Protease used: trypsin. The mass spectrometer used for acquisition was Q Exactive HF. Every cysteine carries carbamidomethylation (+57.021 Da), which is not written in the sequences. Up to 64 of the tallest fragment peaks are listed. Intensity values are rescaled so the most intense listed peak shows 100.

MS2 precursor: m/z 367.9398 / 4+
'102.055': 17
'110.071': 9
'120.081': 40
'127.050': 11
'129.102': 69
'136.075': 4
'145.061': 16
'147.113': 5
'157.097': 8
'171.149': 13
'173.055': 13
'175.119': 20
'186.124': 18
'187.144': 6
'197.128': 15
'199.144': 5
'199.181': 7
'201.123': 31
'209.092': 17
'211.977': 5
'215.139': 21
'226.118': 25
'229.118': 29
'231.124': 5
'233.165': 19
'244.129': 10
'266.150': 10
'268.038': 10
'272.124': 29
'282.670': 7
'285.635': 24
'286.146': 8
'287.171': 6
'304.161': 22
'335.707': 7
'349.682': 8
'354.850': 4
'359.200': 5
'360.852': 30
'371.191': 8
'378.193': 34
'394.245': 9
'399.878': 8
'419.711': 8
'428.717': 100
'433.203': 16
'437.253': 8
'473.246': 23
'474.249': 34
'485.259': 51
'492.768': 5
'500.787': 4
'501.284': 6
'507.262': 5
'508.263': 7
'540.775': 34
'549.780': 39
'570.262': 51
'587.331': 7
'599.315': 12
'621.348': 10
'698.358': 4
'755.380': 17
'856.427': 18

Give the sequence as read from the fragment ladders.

Precursor (4+) at m/z 367.9398: neutral mass 1467.730 Da.

y series read C-terminus first; origin at water plus a proton (19.018):
y1 175.119: +156.101 = R
y2 304.161: +129.042 = E
y3 433.203: +129.042 = E
y4 570.262: +137.059 = H
y5 698.358: +128.096 = K
y6 755.380: +57.022 = G
y7 856.427: +101.047 = T
What is left from the last y ion to MH+: 612.31 = an unresolved gap

We read the b series from the N-terminus, starting from a proton (1.007):
b2 173.055: +172.048 = possibly D + G
b3 272.124: +99.069 = V
b4 371.191: +99.067 = V

The complement of y 856.427 lies 242.13 from b 371.191: possibly E + L/I, or K + N

Reading, N- to C-terminus: {172.048}VV{242.13}TGKHEER (unresolved stretches are given as masses).

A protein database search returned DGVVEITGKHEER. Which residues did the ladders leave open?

- DG: calculated 172.048, observed 172.048
- EI: calculated 242.127, observed 242.13
Total: 1467.732 Da calculated, 1467.730 Da from the precursor.

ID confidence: 99%
Fragment annotation: 102.055 (immonium E), 110.071 (immonium H), 129.102 (internal-GV-CO), 145.061 (a2), 157.097 (internal-GV), 171.149 (internal-VV-CO), 173.055 (b2), 175.119 (y1), 186.124 (internal-GK), 187.144 (internal-IT-CO), 197.128 (internal-IT-H2O), 199.144 (internal-VV), 201.123 (internal-VE-CO), 215.139 (internal-IT), 229.118 (internal-VE), 244.129 (a3), 272.124 (b3), 285.635 (y4 2+), 286.146 (y7 3+), 287.171 (internal-TGK), 304.161 (y2), 349.682 (y5 2+), 371.191 (b4), 378.193 (y6 2+), 399.878 (y10 3+), 419.711 (y7-H2O 2+), 428.717 (y7 2+), 433.203 (y3), 485.259 (y8 2+), 540.775 (y9-H2O 2+), 549.780 (y9 2+), 570.262 (y4), 599.315 (y10 2+), 698.358 (y5), 755.380 (y6), 856.427 (y7)